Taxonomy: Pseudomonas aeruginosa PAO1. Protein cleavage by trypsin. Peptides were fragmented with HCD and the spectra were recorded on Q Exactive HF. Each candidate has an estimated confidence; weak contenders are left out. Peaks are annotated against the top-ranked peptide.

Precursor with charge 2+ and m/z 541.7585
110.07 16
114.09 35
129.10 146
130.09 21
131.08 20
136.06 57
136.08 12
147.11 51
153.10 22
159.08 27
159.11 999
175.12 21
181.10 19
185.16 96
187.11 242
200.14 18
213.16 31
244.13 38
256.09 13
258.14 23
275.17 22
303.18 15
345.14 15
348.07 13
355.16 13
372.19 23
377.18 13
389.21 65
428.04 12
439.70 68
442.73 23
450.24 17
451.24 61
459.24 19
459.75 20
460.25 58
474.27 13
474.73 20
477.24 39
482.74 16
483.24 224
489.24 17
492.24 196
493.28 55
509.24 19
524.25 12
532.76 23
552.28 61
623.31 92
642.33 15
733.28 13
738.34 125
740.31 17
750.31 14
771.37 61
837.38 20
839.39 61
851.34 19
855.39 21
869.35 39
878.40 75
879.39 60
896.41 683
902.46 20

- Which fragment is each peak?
  147.11 y1 +K, 275.17 y2 +Q, 389.21 y3 +N, 552.28 y4 +Y, 623.31 y5 +A, 738.34 y6 +D, 839.39 y7 +T, 896.41 y8 +G, 187.11 b2 +SV, 244.13 b3 +G, 129.10 y1-H2O, 130.09 y1-NH3, 258.14 y2-NH3, 372.19 y3-NH3, 878.40 y8-H2O, 439.70 y8-H2O²⁺, 489.24 y9-H2O²⁺, 159.11 a2, 532.76 precursor-H2O²⁺, 131.08 internal GT-CO, 159.08 internal GT, 345.14 internal GTDA, 136.08 imm Y

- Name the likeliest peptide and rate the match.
  SVGTDAYNQK
Certainty: 0.99

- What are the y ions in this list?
  y1, y2, y3, y4, y5, y6, y7 and y8.

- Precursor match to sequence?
  The calculated m/z equals 541.7593; accordingly, the error equals -1.4 ppm.